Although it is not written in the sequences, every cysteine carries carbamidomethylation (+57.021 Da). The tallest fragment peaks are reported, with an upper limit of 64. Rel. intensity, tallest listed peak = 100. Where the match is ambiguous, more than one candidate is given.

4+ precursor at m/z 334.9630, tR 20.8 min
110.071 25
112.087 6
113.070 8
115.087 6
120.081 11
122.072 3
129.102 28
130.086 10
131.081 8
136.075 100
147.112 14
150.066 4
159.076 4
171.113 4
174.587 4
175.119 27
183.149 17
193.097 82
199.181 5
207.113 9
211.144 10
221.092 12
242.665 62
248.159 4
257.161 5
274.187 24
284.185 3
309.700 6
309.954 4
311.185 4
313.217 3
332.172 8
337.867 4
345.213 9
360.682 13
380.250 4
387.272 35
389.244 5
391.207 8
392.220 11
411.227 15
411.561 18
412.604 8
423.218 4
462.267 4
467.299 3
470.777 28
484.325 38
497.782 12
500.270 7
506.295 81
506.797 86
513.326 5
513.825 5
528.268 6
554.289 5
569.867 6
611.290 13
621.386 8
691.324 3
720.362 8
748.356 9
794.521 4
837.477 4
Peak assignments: y1 at 147.112, y2 at 248.159, y3 at 345.213, y9^2 at 513.326, y10^2 at 569.867, y10^3 at 380.250, y11^4 at 309.700, y1-H2O at 129.102, y1-NH3 at 130.086, a2 at 171.113, imm R-NH3 at 112.087, y11^4+i at 309.954, y9^2+i at 513.825
Shortlist:
#1 TPLTRVPVKPTK - fairly confident
PTMs: none
Elemental formula: C61H109N17O16
Monoisotopic mass: 1335.8238 Da
Explained intensity: 11%
Bond coverage: 6 of 11
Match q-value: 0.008
Neutral mass: 1335.823 Da
Stretches of unproven order: T4-K9

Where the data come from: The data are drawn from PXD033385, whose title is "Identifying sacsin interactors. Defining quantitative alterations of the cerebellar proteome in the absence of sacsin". The study's record names Homo sapiens and Mus musculus. Sample details: strain: C57BL/6; material: cerebellum; genotype: wild type; extract: whole tissue lysate (8 M urea); method: Orbitrap Exploris 480. enzyme=trypsin. MS/MS fragmentation: HCD.